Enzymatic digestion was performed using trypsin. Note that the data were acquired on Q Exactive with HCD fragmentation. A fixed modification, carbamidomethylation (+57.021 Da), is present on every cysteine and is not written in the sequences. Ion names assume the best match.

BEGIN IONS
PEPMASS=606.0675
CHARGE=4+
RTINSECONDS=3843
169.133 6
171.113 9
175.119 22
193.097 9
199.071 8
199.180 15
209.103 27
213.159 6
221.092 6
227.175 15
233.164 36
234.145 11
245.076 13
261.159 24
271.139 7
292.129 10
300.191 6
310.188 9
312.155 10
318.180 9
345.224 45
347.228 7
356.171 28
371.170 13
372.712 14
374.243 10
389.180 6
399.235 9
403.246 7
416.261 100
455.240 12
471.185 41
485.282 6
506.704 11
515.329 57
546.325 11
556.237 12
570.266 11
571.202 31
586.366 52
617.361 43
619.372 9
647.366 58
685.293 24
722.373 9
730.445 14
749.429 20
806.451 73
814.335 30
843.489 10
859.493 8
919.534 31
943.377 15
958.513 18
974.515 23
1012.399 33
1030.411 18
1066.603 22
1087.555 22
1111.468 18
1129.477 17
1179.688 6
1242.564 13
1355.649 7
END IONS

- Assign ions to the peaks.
  y1 at 175.119 | y3 at 345.224 | y4 at 416.261 | y5 at 515.329 | y6 at 586.366 | y7 at 749.429 | y8 at 806.451 | y9 at 919.534 | y10 at 1066.603 | y11 at 1179.688 | b2 at 209.103 | b3 at 356.171 | b4 at 455.240 | b5 at 570.266 | b6 at 685.293 | b7 at 814.335 | b8 at 943.377 | b9 at 1030.411 | b10 at 1129.477 | b11 at 1242.564 | b12 at 1355.649 | y4-NH3 at 399.235 | b9-H2O at 1012.399 | b9-H2O^2 at 506.704 | b10-H2O at 1111.468 | b10-H2O^2 at 556.237 | int LG at 171.113 | int GY-CO at 193.097 | int IL-CO at 199.180 | int VI at 213.159 | int GY at 221.092 | int IL at 227.175 | int LF-CO at 233.164 | int DE at 245.076 | int LF at 261.159 | int GYA at 292.129 | int SVI at 300.191 | int FLG at 318.180 | int ILF at 374.243

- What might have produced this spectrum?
  AHFVDDEESVILFLGYAVAGLR
Assignment confidence: high, 99%
Apparently also in the isolation window: VFRPFPVDELAQALSK [z=3] - y2 at 234.145 | y3 at 347.228 | b3 at 403.246 | y5 at 546.325 | y6 at 617.361 | b5 at 647.366 | y7 at 730.445 | b7 at 843.489 | b8 at 958.513 | y9 at 974.515 | b9 at 1087.555